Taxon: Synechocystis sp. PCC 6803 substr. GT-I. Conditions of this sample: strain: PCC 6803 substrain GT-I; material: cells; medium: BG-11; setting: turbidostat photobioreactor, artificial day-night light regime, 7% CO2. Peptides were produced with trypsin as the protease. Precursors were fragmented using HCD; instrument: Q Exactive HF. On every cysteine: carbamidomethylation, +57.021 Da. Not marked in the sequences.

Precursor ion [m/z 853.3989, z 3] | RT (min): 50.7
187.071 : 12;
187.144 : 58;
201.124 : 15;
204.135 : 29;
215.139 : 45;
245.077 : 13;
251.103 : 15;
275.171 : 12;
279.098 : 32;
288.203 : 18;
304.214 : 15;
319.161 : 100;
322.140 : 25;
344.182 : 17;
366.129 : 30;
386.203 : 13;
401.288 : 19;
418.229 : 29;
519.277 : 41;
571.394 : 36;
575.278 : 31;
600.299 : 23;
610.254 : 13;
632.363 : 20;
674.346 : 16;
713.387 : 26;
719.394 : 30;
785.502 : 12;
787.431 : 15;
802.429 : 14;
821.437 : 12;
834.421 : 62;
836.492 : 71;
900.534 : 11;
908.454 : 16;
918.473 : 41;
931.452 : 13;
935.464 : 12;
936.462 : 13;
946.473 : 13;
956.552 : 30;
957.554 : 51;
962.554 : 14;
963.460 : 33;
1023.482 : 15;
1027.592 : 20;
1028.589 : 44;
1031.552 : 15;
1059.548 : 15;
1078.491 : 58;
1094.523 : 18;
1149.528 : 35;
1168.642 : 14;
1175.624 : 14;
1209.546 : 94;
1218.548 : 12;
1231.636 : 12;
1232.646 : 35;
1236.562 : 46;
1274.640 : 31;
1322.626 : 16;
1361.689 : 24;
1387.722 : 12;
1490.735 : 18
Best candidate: YDSMLGKLDADISADEN[+0.9840]SITVN[+0.9840]GK
Confidence: confident
Modified residues: deamidation on N17 and deamidation on N22
Formula: C107H172N26O44S
Calculated monoisotopic mass: 2557.1741 Da
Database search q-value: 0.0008
Species: Synechocystis sp.
Measured neutral mass: 2557.175 Da
Fragment assignments: 187.071 int. DA, 187.144 int. IT-CO, 201.124 int. IS, 204.135 y2, 215.139 int. IT, 245.077 int. DE, 251.103 a2, 279.098 b2, 319.161 y3, 366.129 b3, 418.229 y4, 519.277 y5, 610.254 b5, 632.363 y6, 719.394 y7, 834.421 y8, 908.454 b8, 963.460 y9, 1023.482 b9, 1078.491 y10, 1094.523 b10, 1149.528 y11, 1209.546 b11, 1218.548 y12-H2O, 1236.562 y12, 1322.626 b12